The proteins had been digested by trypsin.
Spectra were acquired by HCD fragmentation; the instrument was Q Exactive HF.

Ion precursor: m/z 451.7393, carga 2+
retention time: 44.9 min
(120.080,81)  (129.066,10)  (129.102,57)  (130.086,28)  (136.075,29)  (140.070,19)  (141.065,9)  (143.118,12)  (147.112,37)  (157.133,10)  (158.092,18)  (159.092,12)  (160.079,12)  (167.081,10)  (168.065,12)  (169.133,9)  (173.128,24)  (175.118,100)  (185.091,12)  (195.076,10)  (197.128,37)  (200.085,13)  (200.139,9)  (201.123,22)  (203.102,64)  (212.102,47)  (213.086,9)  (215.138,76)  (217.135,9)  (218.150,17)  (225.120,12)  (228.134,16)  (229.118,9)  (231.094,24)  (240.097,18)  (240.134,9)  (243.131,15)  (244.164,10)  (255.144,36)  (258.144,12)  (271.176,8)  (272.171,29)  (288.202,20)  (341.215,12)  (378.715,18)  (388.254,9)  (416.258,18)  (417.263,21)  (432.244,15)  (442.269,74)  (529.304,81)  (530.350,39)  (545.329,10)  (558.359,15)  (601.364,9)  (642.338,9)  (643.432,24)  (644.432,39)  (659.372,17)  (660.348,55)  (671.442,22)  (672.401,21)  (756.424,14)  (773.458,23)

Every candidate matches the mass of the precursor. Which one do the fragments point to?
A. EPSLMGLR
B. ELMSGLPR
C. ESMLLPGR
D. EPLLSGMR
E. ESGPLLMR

Option B.

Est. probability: 99%
Explained peaks: y1 = 175.118, y2 = 272.171, y4 = 442.269, y5 = 529.304, y6 = 660.348, b2 = 243.131, y1-NH3 = 158.092, y2-NH3 = 255.144, y6-H2O = 642.338, b2-H2O = 225.120, a2 = 215.138, int. SGL-H2O = 240.134, int. SGL = 258.144